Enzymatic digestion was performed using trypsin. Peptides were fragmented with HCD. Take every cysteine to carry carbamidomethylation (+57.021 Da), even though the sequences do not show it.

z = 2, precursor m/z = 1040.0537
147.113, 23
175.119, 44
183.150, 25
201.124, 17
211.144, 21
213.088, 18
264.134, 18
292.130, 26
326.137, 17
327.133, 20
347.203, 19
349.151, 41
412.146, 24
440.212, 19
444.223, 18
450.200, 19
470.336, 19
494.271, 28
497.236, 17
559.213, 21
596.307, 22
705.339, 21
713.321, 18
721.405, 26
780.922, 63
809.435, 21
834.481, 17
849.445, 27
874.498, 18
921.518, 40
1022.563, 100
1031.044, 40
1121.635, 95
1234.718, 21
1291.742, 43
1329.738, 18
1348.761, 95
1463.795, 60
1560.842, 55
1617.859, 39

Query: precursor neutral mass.
With 1.00728 as the proton mass, (m/z − 1.00728) × 2 = 2078.093 Da.

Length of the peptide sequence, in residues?
20 amino acid residues.

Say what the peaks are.
y1 +R = 175.12; y3 +AT = 347.20; y4 +F = 494.27; y6 +NL = 721.41; y7 +L = 834.48; y8 +S = 921.52; y9 +T = 1022.56; y10 +V = 1121.64; y11 +I = 1234.72; y12 +G = 1291.74; y13 +G = 1348.76; y14 +N(deam) = 1463.80; y15 +P = 1560.84; y15++ = 780.92; y16 +G = 1617.86; y16++ = 809.44; b2 +QY = 292.13; b3 +G = 349.15; b4-H2O = 444.22; b7-H2O = 713.32; a2 = 264.13; parent-H2O++ = 1031.04; VT internal = 201.12; PN(deam) internal = 213.09; GPN(deam)G internal = 327.13; PN(deam)GGI internal = 440.21

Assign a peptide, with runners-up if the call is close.
1. QYGLGPN(deam)GGIVTSLNLFATR	99%

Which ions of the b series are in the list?
b2 and b3.

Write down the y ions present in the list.
y1, y3, y4, y6, y7, y8, y9, y10, y11, y12, y13, y14, y15 and y16.

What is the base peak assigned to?
The ion at m/z 1022.563 is y9, corresponding to the last 9 residues (TSLNLFATR), charge 1+.